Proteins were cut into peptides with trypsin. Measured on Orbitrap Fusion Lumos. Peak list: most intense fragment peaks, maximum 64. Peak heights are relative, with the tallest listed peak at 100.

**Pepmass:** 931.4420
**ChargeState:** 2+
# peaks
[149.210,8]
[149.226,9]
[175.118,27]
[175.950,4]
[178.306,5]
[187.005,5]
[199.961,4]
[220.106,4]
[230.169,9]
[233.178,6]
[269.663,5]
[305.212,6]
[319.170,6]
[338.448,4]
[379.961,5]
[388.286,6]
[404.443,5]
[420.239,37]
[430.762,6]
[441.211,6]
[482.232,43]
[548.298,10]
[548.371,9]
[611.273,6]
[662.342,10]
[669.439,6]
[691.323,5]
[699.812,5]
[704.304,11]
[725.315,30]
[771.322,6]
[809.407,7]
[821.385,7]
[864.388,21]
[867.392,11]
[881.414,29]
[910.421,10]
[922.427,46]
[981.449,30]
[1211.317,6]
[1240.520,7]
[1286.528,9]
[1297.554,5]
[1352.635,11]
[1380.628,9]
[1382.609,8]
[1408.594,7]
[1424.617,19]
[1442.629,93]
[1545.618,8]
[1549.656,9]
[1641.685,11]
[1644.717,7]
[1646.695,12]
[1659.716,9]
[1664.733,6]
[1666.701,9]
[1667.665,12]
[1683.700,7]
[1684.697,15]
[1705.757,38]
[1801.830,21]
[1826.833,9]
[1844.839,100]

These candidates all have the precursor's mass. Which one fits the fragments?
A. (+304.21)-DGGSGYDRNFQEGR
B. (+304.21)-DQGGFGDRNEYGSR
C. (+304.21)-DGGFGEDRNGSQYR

(+304.21)-DQGGFGDRNEYGSR, option B.

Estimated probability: 99%
Identified fragments: 175.118 [y1], 305.212 [whole tag], 319.170 [y3], 420.239 [b1], 441.211 [y7^2], 482.232 [y4], 548.298 [b2], 611.273 [y5], 662.342 [b4], 725.315 [y6], 809.407 [b5], 864.388 [y7-17], 881.414 [y7], 922.427 [p-18^2], 981.449 [b7], 1240.520 [y11-17], 1297.554 [y12-17], 1352.635 [a10], 1380.628 [b10], 1424.617 [y13-18], 1442.629 [y13]